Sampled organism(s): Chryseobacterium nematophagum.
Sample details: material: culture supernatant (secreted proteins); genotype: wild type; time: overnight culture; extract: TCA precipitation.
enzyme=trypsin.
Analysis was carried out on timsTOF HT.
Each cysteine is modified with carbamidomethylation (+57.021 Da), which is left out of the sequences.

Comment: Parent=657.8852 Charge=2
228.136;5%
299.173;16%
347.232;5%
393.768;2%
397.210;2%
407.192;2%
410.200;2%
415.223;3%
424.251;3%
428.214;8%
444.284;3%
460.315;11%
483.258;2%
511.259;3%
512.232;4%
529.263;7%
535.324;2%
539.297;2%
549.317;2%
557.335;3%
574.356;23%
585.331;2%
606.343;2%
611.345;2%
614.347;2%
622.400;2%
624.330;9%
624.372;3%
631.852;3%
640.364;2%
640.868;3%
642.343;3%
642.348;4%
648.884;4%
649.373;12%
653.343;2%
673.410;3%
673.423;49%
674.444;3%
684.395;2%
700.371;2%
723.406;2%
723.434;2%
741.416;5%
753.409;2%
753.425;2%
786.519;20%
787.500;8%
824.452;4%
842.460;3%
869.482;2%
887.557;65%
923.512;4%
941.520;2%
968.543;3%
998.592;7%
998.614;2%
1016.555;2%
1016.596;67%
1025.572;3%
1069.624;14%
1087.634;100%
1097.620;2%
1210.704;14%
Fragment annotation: [(1087.634, "y10"), (1016.596, "y9"), (887.557, "y8"), (673.423, "y6"), (574.356, "y5"), (786.519, "y7"), (299.173, "b3"), (1069.624, "y10-H2O"), (649.373, "prec-NH3^2+"), (460.315, "y4"), (624.330, "b6-H2O"), (428.214, "b4"), (529.263, "b5"), (998.592, "y9-H2O"), (228.136, "b2"), (741.416, "b7"), (347.232, "y3"), (512.232, "b5-NH3"), (642.348, "b6"), (648.884, "prec-H2O^2+"), (557.335, "y5-NH3"), (415.223, "int. LAET"), (968.543, "b9"), (511.259, "b5-H2O"), (444.284, "y8^2+"), (535.324, "y10-H2O^2+"), (723.406, "b7-H2O"), (410.200, "b4-H2O")]
Putative peptide: NLAETLVNLTVK [confident]
Modified residues: none
Elemental formula: C58H103N15O19
Calculated mass: 1313.7555 Da
Share of listed intensity explained: 82%
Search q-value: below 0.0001
Protein: Large ribosomal subunit protein bL12 (rplL, A0A3M7L5P5)
Residues: 6-17
Taxon: Chryseobacterium nematophagum
Measured neutral mass: 1313.756 Da
Residues the ladder does not order: N1-L2, T10-K12